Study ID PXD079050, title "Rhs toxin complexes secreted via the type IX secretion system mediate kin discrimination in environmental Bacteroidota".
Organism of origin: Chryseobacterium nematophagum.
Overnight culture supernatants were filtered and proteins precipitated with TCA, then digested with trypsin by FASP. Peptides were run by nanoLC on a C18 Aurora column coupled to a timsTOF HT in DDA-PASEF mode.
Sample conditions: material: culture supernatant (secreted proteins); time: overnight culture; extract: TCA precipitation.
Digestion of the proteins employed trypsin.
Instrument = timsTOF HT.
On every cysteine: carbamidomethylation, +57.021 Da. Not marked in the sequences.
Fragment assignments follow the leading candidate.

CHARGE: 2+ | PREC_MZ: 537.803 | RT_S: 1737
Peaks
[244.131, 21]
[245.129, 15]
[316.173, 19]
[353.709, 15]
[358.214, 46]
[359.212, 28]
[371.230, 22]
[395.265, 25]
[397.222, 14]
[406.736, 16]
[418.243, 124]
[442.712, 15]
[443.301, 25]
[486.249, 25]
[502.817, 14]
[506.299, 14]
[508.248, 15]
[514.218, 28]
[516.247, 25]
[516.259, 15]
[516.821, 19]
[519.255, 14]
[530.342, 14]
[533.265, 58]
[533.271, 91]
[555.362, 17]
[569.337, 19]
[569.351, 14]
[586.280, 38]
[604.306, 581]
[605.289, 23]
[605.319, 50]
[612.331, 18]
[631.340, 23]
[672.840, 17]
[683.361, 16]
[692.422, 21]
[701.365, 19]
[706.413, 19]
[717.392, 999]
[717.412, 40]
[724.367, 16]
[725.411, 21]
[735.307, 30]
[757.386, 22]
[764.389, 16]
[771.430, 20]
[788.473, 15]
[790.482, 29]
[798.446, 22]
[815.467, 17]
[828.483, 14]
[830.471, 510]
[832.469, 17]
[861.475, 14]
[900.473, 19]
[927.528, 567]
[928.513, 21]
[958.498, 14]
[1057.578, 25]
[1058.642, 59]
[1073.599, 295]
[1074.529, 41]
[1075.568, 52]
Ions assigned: 418.243 [y3 +KDR], 533.265 [y4 +D], 604.306 [y5 +A], 717.392 [y6 +I], 830.471 [y7 +I], 927.528 [y8 +P], 245.129 [b2 +FP], 358.214 [b3 +I], 516.247 [y4-17], 406.736 [y7-18^2], 244.131 [int DK], 395.265 [int PIIA]
Candidate: FPIIADKDR (near certain)
Modifications: none | Elemental formula: C49H79N13O14 | Bond coverage: 6 of 8 | Order not shown by the fragments: K7-R9